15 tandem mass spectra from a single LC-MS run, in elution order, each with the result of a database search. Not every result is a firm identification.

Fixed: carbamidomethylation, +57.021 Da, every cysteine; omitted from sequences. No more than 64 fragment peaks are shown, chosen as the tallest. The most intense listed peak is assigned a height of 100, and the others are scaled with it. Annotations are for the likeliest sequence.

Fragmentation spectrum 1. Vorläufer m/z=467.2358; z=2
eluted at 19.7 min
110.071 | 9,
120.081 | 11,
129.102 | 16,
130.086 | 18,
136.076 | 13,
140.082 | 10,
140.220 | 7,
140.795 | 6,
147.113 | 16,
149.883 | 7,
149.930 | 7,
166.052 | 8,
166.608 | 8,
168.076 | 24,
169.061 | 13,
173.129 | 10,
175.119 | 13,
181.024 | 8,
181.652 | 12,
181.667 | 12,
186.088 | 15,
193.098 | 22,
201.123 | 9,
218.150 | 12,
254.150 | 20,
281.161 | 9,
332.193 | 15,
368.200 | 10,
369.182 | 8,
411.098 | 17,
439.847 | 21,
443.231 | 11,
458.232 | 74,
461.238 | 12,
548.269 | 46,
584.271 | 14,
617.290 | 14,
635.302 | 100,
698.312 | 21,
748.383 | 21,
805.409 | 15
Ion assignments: 129.102 [y1-H2O]; 130.086 [y1-NH3]; 147.113 [y1]; 168.076 [b2-H2O]; 169.061 [b2-NH3]; 186.088 [b2]; 201.123 [y2-NH3]; 218.150 [y2]; 281.161 [b3-H2O]; 332.193 [y3]; 369.182 [b4-NH3]; 443.231 [y4-H2O]; 458.232 [prec-H2O++]; 461.238 [y4]; 548.269 [y5]; 584.271 [b6-H2O]; 617.290 [y6-H2O]; 635.302 [y6]; 698.312 [b7-H2O]; 748.383 [y7]; 805.409 [y8]
Candidates, best first:
1. QGISSENAK: 99%
Calculated mass: 932.4563 Da; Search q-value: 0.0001; Neutral mass: 932.457 Da

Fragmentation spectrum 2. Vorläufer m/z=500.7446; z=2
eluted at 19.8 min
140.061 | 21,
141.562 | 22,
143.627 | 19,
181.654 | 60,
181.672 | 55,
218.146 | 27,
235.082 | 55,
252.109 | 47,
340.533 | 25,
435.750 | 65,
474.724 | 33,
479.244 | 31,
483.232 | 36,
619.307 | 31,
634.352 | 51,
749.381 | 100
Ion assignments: 235.082 [b2-NH3]; 252.109 [b2]; 634.352 [y6]; 749.381 [y7]
Candidates, best first:
1. NHDTLSSAR: 90%
Calculated mass: 999.4734 Da; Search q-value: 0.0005; Neutral mass: 999.475 Da

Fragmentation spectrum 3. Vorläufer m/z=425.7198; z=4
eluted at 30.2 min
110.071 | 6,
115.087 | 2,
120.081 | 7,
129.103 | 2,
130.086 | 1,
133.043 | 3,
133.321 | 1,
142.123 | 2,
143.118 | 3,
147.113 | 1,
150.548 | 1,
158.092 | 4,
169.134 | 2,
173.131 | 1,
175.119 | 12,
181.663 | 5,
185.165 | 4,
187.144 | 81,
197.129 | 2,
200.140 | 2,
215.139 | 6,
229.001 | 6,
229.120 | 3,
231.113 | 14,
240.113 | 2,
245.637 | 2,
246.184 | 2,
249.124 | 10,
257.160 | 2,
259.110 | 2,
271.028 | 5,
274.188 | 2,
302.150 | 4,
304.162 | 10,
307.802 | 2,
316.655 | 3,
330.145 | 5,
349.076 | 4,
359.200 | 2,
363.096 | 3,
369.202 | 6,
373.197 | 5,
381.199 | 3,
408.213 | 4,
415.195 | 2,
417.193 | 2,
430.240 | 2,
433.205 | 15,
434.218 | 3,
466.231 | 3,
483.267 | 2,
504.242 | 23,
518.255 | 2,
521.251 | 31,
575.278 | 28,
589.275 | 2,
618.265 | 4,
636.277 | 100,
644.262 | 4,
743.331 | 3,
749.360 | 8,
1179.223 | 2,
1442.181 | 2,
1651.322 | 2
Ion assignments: 110.071 [imm(H)]; 133.043 [imm(C(cam))]; 158.092 [y1-NH3]; 175.119 [y1]; 316.655 [b5++]; 369.202 [y3]; 373.197 [b6++]; 381.199 [b3]; 518.255 [b4]; 644.262 [y5]; 743.331 [y6]
Candidates, best first:
1. SRHHNIVIVCDHGR: 90%
Calculated mass: 1698.8485 Da; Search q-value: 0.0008; Neutral mass: 1698.850 Da

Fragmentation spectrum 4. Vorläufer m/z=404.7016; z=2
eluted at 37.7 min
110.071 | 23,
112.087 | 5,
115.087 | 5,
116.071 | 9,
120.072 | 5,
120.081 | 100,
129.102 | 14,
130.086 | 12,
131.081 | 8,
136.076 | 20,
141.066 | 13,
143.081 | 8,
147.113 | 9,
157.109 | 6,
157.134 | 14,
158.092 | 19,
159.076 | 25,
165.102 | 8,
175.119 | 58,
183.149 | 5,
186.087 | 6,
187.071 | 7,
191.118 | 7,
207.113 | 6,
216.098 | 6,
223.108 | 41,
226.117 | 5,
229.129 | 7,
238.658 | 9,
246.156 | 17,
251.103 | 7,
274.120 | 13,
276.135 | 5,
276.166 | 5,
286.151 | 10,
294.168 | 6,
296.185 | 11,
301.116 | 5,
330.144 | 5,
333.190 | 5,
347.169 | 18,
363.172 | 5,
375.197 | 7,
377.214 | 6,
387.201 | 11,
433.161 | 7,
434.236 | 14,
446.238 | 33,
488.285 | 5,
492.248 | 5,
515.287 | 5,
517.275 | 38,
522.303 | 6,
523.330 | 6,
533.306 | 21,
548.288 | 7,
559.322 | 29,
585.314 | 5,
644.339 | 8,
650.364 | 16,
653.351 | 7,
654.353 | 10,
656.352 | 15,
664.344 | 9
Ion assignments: 112.087 [imm(R-NH3)]; 120.081 [imm(F)]; 157.109 [y1-H2O]; 158.092 [y1-NH3]; 175.119 [y1]; 274.120 [b3-H2O]; 330.144 [y3-NH3]; 347.169 [y3]; 363.172 [b4]; 446.238 [y4]; 517.275 [y5]; 664.344 [y6]
Candidates, best first:
1. GSFAVGDR: 99%
Calculated mass: 807.3875 Da; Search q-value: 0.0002; Neutral mass: 807.389 Da

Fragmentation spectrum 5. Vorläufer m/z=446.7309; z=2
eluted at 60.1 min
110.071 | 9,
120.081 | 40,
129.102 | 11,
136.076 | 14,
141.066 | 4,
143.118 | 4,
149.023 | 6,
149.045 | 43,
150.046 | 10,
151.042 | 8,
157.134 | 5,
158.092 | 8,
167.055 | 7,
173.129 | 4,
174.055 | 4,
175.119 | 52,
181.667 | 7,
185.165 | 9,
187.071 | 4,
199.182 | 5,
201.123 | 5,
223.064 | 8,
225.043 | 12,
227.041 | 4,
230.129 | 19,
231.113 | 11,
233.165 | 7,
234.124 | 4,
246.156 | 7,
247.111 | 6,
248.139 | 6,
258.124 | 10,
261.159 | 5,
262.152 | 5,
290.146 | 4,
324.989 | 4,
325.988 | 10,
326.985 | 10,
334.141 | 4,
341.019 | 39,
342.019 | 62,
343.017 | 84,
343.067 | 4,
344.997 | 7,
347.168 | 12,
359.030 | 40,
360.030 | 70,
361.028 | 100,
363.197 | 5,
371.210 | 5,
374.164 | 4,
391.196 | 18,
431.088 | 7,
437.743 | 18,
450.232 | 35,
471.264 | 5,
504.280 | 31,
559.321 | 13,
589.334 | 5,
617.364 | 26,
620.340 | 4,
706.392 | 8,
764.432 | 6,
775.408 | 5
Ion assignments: 120.081 [imm(F)]; 158.092 [y1-NH3]; 175.119 [y1]; 187.071 [b2]; 290.146 [y2]; 334.141 [b3]; 347.168 [y3]; 559.321 [y5]; 706.392 [y6]
Candidates, best first:
1. ADFLVGDR: 90%
Calculated mass: 891.4450 Da; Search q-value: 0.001; Neutral mass: 891.447 Da
Probable second peptide in the scan: QFIITDR (2+, m/z 446.75): 391.196 [y3]; 504.280 [y4]; 617.364 [y5]; 764.432 [y6]

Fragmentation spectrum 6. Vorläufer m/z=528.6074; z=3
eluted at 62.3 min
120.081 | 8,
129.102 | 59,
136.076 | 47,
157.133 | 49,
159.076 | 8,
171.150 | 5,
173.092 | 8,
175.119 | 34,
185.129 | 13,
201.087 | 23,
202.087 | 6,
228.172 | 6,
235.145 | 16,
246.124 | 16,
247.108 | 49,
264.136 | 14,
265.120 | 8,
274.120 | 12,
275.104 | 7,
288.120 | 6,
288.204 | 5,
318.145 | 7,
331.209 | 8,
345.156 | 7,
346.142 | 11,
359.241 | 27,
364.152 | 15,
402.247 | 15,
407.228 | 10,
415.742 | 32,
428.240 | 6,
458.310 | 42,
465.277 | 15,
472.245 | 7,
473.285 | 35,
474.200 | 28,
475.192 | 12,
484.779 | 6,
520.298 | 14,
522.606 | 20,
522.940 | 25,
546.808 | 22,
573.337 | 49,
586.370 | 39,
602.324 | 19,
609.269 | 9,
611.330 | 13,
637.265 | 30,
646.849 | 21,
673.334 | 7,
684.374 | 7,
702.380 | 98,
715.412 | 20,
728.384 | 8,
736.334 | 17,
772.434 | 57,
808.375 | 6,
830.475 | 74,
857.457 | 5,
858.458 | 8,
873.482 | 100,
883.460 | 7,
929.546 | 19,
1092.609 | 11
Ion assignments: 136.076 [imm(Y)]; 173.092 [internal AE-CO]; 175.119 [y1]; 201.087 [internal AE]; 228.172 [internal VK]; 264.136 [a2]; 274.120 [b2-H2O]; 275.104 [b2-NH3]; 288.204 [y2]; 345.156 [b3-H2O]; 346.142 [b3-NH3]; 359.241 [y3]; 364.152 [internal YAE]; 407.228 [y7-NH3++]; 415.742 [y7++]; 458.310 [y4]; 465.277 [y8++]; 474.200 [b4-H2O]; 522.606 [prec-H2O+++]; 522.940 [prec-H2O+++ isotope]; 546.808 [y9++]; 573.337 [y5]; 602.324 [y10-H2O++]; 611.330 [y10++]; 637.265 [b5-H2O]; 646.849 [y11++]; 684.374 [y6-H2O]; 702.380 [y6]; 728.384 [y12++]; 736.334 [b6-H2O]; 830.475 [y7]; 929.546 [y8]; 1092.609 [y9]
Candidates, best first:
1. QYAEYVKEDVAIR: 99%
Calculated mass: 1582.7991 Da; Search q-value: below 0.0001; Neutral mass: 1582.800 Da
Probable second peptide in the scan: ALTGELAAGVR (2+, m/z 529.30): 185.129 [b2]; 331.209 [y3]; 402.247 [y4]; 472.245 [b5]; 473.285 [y5]; 586.370 [y6]; 715.412 [y7]; 772.434 [y8]; 873.482 [y9]

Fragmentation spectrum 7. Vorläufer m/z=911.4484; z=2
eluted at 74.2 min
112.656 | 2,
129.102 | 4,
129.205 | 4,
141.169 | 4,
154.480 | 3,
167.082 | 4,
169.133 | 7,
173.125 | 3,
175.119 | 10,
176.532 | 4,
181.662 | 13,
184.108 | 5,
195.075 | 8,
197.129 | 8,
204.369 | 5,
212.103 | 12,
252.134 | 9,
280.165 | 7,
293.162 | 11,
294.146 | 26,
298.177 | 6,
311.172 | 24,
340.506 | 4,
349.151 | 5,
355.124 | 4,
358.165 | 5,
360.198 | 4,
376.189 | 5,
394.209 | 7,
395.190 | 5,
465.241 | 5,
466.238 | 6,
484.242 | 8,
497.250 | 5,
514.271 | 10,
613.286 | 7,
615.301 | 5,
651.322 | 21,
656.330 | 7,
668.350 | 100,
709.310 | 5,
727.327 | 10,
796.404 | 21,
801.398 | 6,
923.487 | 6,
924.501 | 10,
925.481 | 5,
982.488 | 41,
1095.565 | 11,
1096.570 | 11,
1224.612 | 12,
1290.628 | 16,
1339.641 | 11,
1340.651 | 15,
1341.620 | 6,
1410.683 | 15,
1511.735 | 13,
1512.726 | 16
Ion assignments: 169.133 [internal PV-CO]; 175.119 [y1]; 184.108 [a2]; 195.075 [b2-NH3]; 197.129 [internal PV]; 212.103 [b2]; 252.134 [internal PGP]; 280.165 [internal PVT-H2O]; 293.162 [b3-H2O]; 294.146 [b3-NH3]; 298.177 [internal PVT]; 311.172 [b3]; 394.209 [b4-H2O]; 395.190 [b4-NH3]; 465.241 [b5-H2O]; 484.242 [internal PVTAD]; 497.250 [y4-NH3]; 514.271 [y4]; 613.286 [internal PVTADE]; 651.322 [y6-NH3]; 668.350 [y6]; 709.310 [b7-H2O]; 727.327 [b7]; 796.404 [y7]; 982.488 [y8]; 1095.565 [y9]; 1096.570 [y9 isotope]; 1224.612 [y10]; 1339.641 [y11]; 1340.651 [y11 isotope]; 1410.683 [y12]; 1511.735 [y13]; 1512.726 [y13 isotope]
Candidates, best first:
1. NPVTADEIWQPGPQNR: 99%
Calculated mass: 1820.8806 Da; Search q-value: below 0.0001; Neutral mass: 1820.882 Da

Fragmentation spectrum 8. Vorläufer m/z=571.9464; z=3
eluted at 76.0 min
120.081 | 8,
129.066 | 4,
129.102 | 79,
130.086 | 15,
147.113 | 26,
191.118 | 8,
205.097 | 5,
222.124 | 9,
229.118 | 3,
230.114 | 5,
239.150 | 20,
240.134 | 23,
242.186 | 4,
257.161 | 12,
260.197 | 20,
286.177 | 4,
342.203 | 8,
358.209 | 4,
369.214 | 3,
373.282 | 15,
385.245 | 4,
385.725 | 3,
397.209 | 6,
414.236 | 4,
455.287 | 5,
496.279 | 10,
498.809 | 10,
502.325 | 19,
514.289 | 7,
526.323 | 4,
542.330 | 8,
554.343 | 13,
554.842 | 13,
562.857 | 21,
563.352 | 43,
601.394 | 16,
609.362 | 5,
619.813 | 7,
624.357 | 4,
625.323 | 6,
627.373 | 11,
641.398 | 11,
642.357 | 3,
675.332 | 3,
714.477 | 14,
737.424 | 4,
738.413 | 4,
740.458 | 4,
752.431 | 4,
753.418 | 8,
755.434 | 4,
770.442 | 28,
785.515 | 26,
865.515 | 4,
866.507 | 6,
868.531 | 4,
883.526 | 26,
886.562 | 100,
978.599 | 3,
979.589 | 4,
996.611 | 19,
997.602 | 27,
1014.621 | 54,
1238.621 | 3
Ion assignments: 120.081 [imm(F)]; 129.102 [y1-H2O]; 130.086 [y1-NH3]; 147.113 [y1]; 191.118 [a2]; 286.177 [y3-NH3]; 414.236 [y4-H2O]; 619.813 [y11++]; 675.332 [y12-NH3++]; 1238.621 [y11]
Candidates, best first:
1. AFEQPDGTWHIEGVK: 60%
Neutral mass: 1712.817 Da

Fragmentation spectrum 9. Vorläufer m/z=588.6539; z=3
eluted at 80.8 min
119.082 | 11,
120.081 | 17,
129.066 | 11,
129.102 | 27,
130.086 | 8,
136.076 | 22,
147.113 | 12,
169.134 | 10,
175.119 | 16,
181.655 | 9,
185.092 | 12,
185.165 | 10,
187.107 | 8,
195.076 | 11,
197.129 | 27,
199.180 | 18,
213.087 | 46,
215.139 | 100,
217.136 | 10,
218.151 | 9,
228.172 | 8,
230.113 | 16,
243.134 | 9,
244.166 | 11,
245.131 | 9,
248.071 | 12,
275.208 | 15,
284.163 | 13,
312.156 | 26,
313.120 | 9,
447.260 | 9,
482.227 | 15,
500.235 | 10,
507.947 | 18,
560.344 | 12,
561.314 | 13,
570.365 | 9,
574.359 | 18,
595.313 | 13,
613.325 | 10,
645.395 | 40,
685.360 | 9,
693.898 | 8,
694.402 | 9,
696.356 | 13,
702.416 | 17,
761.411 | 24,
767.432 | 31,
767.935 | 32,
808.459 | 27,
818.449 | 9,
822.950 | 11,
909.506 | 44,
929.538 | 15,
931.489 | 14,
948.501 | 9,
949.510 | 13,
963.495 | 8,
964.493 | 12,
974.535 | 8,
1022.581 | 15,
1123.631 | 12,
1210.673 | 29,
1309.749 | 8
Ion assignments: 129.102 [y1-H2O]; 130.086 [y1-NH3]; 136.076 [imm(Y)]; 147.113 [y1]; 215.139 [a2]; 243.134 [b2]; 275.208 [y2]; 312.156 [internal PDV]; 500.235 [internal PDVST]; 507.947 [y14+++]; 574.359 [y5]; 613.325 [internal PDVSTL]; 645.395 [y6]; 761.411 [y14++]; 808.459 [y7]; 909.506 [y8]; 1022.581 [y9]; 1123.631 [y10]; 1210.673 [y11]; 1309.749 [y12]
Candidates, best first:
1. EIPDVSTLTYAEAVKK: 99%
Calculated mass: 1762.9353 Da; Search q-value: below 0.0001; Neutral mass: 1762.940 Da

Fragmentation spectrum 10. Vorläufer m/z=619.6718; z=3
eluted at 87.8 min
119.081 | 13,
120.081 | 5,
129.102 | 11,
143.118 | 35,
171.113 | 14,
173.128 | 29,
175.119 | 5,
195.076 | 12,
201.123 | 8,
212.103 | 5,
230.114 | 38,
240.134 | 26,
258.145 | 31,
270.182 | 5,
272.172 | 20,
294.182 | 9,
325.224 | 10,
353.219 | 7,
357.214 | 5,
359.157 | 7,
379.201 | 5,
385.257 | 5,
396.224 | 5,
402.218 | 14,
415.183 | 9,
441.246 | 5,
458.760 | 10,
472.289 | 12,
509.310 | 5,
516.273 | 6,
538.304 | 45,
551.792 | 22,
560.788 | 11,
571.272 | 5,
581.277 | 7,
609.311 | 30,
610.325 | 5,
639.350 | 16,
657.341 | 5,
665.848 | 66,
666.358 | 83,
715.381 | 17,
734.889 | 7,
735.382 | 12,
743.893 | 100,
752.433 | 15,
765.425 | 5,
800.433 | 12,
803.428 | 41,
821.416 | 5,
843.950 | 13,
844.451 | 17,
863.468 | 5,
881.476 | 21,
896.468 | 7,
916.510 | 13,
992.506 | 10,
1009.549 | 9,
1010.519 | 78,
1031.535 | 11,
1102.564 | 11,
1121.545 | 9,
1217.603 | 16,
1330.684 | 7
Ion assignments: 143.118 [a2]; 171.113 [b2]; 173.128 [internal LS-CO]; 175.119 [y1]; 201.123 [internal LS]; 240.134 [b3-H2O]; 258.145 [b3]; 270.182 [internal IGV]; 272.172 [y2]; 353.219 [b4-H2O]; 357.214 [internal SIGV]; 385.257 [y3]; 402.218 [y7++]; 415.183 [internal LDAD]; 458.760 [y8++]; 472.289 [y4]; 509.310 [b6-H2O]; 516.273 [y9++]; 551.792 [y10++]; 609.311 [y11++]; 657.341 [y12-NH3++]; 665.848 [y12++]; 715.381 [y13++]; 734.889 [y14-H2O++]; 735.382 [y14-NH3++]; 743.893 [y14++]; 800.433 [y15++]; 803.428 [y7]; 843.950 [y16++]; 844.451 [y16++ isotope]; 916.510 [y8]; 1031.535 [y9]; 1217.603 [y11]; 1330.684 [y12]
Candidates, best first:
1. GLSIGVLDADIHGHSIPR: 99%
Calculated mass: 1855.9904 Da; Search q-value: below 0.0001; Neutral mass: 1855.994 Da
Probable second peptide in the scan: TQLMVVSFTGR (2+, m/z 619.83): 230.114 [b2]; 666.358 [y6]; 765.425 [y7]; 896.468 [y8]; 1009.549 [y9]

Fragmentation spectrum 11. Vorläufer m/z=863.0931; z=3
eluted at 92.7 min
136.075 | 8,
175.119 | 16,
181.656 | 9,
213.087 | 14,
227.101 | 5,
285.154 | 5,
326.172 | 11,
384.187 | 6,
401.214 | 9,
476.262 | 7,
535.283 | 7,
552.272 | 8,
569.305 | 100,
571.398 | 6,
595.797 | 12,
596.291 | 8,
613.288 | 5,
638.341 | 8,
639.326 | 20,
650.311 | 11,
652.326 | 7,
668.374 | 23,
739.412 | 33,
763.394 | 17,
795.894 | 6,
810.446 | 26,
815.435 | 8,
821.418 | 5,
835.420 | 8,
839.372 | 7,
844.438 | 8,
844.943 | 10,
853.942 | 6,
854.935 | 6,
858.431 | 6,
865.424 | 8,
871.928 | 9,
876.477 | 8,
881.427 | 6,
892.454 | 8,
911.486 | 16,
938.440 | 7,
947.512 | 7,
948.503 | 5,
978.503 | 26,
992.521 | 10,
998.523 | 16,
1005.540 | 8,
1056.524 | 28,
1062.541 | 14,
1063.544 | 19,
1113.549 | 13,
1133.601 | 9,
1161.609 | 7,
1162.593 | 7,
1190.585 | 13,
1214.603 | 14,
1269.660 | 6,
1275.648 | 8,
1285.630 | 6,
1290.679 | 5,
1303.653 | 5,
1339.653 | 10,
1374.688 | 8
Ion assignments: 175.119 [y1]; 535.283 [y5]; 650.311 [y6]; 763.394 [y7]; 839.372 [b7]; 876.477 [y8]; 938.440 [b8]; 947.512 [y9]; 1062.541 [y10]; 1063.544 [y10 isotope]; 1161.609 [y11]
Candidates, best first:
1. VEHVVCDVTSTAQVDALIDSTTAR: 90%
Calculated mass: 2586.2595 Da; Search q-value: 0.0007; Neutral mass: 2586.257 Da
Probable second peptide in the scan: YPQHLPELPDIATDSTAAVPAPER (3+, m/z 863.44): 401.214 [y3]; 569.305 [y5]; 639.326 [b5]; 668.374 [y6]; 739.412 [y7]; 810.446 [y8]; 865.424 [b7]; 978.503 [b8]; 998.523 [y10]; 1113.549 [y11]; 1190.585 [b10]; 1214.603 [y12]; 1285.630 [y13]

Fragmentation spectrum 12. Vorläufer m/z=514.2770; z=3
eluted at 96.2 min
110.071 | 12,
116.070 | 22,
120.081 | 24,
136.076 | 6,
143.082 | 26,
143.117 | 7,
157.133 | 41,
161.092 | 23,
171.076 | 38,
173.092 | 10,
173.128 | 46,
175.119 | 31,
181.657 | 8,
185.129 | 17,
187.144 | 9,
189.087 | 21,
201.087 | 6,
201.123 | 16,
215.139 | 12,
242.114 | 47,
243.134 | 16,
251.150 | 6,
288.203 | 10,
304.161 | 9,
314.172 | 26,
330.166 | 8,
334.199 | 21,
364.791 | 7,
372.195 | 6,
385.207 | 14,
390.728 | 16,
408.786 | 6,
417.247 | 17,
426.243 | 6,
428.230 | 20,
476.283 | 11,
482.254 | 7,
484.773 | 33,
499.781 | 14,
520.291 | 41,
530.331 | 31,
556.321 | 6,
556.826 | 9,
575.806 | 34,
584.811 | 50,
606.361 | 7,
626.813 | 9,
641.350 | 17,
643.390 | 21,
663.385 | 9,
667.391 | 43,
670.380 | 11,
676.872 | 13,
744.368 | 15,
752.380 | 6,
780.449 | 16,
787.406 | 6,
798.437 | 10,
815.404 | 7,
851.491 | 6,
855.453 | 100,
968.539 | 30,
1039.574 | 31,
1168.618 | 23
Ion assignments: 110.071 [imm(H)]; 157.133 [internal AI-CO]; 161.092 [a2]; 171.076 [b2-H2O]; 173.092 [internal TA]; 175.119 [y1]; 185.129 [internal AI]; 189.087 [b2]; 201.087 [internal EA]; 215.139 [internal IE-CO]; 242.114 [b3-H2O]; 243.134 [internal IE]; 251.150 [internal HL]; 304.161 [y2]; 314.172 [internal AIE]; 334.199 [y5++]; 385.207 [internal AIEA]; 417.247 [y3]; 428.230 [y7++]; 484.773 [y8++]; 520.291 [y9++]; 530.331 [y4]; 575.806 [y10-H2O++]; 584.811 [y10++]; 641.350 [y11++]; 667.391 [y5]; 676.872 [y12++]; 798.437 [y6]; 855.453 [y7]; 968.539 [y8]; 1039.574 [y9]; 1168.618 [y10]
Candidates, best first:
1. STAIEALGMHLIER: 99%
Calculated mass: 1539.8079 Da; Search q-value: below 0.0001; Neutral mass: 1539.809 Da
Probable second peptide in the scan: SLEVIFAHGVAAVAR (3+, m/z 513.96): 201.123 [b2]; 330.166 [b3]; 643.390 [y7]; 780.449 [y8]; 851.491 [y9]

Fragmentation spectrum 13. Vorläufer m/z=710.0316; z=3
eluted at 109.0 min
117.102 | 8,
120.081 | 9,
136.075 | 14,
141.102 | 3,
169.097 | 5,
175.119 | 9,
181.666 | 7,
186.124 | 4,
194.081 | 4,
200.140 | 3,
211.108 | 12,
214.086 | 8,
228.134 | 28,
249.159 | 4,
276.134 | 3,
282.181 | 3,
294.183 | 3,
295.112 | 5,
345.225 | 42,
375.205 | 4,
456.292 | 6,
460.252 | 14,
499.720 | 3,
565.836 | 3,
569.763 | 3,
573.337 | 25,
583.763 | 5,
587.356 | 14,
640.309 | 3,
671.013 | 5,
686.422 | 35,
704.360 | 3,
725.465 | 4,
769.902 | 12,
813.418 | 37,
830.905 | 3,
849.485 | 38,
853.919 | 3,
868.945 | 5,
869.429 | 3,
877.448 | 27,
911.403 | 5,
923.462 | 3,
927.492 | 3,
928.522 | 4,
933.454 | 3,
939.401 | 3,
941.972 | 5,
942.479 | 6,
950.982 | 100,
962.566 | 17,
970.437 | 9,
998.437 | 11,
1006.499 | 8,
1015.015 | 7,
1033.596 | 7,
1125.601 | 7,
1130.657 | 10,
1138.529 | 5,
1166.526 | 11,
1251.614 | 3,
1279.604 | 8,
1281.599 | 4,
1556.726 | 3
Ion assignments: 120.081 [imm(F)]; 136.075 [imm(Y)]; 141.102 [a2]; 169.097 [b2]; 175.119 [y1]; 294.183 [y5++]; 583.763 [b12++]; 587.356 [y5]; 640.309 [b13++]; 686.422 [y6]; 704.360 [prec-NH3+++]; 849.485 [y7]; 869.429 [b17-H2O++]; 962.566 [y8]; 1138.529 [a12]; 1166.526 [b12]; 1251.614 [a13]; 1279.604 [b13]
Candidates, best first:
1. APAQADVFGHGDLYVVDVVR: 90%
Calculated mass: 2127.0749 Da; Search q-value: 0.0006; Neutral mass: 2127.073 Da

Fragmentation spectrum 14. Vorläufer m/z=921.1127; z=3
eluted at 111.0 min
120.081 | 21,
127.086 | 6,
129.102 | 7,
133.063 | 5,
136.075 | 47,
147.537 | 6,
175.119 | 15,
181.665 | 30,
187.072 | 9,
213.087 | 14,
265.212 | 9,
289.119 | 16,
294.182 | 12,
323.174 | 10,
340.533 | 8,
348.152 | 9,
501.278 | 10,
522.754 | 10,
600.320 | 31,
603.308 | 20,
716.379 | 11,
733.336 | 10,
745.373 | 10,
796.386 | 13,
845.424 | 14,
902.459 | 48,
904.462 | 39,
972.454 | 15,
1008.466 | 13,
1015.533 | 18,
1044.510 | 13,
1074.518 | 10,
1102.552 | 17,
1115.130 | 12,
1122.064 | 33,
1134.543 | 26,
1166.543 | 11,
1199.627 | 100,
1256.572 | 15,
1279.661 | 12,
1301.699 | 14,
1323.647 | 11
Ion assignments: 120.081 [imm(F)]; 136.075 [imm(Y)]; 175.119 [y1]; 187.072 [internal GE]; 213.087 [internal PD]; 289.119 [b2-H2O]; 323.174 [internal PPQ]; 600.320 [y11++]; 603.308 [y5]; 845.424 [y7]; 902.459 [y8]; 1015.533 [y9]; 1102.552 [y10]; 1122.064 [y21++]; 1199.627 [y11]
Candidates, best first:
1. [Acetyl]-TYPDPPQTGLSDFTPSLGELALEDR: 90%
Calculated mass: 2760.3130 Da; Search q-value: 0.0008; Neutral mass: 2760.316 Da

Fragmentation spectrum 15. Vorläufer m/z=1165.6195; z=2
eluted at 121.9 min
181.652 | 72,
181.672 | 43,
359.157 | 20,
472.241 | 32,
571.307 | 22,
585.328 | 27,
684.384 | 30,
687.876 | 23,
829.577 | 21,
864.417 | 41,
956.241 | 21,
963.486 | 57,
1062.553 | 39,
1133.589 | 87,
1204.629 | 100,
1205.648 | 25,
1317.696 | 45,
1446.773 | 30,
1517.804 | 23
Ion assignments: 359.157 [internal TADA]; 472.241 [b5]; 585.328 [b6]; 684.384 [b7]; 864.417 [y9]; 963.486 [y10]; 1062.553 [y11]; 1133.589 [y12]; 1204.629 [y13]; 1317.696 [y14]; 1446.773 [y15]; 1517.804 [y16]
Candidates, best first:
1. ITADALVEAEIAAVVNASSSVSGR: 90%
Calculated mass: 2329.2125 Da; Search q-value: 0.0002; Neutral mass: 2329.224 Da

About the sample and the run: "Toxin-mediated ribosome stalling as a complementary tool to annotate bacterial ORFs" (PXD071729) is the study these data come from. Material from Mycobacterium tuberculosis H37Rv was analysed. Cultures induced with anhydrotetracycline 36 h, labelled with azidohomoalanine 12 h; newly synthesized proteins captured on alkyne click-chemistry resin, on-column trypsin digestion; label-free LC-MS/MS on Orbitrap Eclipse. The proteins had been digested by trypsin. Spectra from Orbitrap Eclipse.